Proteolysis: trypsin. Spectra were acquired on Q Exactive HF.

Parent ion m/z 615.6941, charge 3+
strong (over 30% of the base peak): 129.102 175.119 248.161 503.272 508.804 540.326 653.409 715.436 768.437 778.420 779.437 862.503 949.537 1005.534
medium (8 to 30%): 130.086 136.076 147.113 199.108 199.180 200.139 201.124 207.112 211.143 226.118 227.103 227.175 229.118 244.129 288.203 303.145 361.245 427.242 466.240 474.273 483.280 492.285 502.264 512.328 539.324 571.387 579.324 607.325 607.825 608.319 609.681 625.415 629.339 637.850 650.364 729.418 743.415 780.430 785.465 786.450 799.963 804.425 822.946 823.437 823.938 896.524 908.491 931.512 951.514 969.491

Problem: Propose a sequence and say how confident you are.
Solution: GRNVILDKSFGSPLITK, very strong

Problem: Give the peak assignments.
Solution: {"129.102": "y1-18", "130.086": "y1-17", "147.113": "y1", "248.161": "y2", "361.245": "y3", "427.242": "b4", "483.280": "b9-18(2+)", "492.285": "b9(2+)", "512.328": "a5", "539.324": "y10(2+)", "540.326": "b5", "571.387": "y5", "625.415": "a6", "629.339": "b12-17(2+)", "637.850": "b12(2+)", "653.409": "b6", "715.436": "y7", "768.437": "b7", "862.503": "y8", "896.524": "b8", "949.537": "y9"}

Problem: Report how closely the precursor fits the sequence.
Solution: The error is +4.6 ppm, given a calculated m/z of 615.6913.

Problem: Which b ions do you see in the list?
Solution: b4, b5, b6, b7, b8, b9 and b12.

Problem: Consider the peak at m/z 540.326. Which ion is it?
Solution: The ion b5 gives the peak at m/z 540.326; it corresponds to the first 5 residues (GRNVI), charge 1+.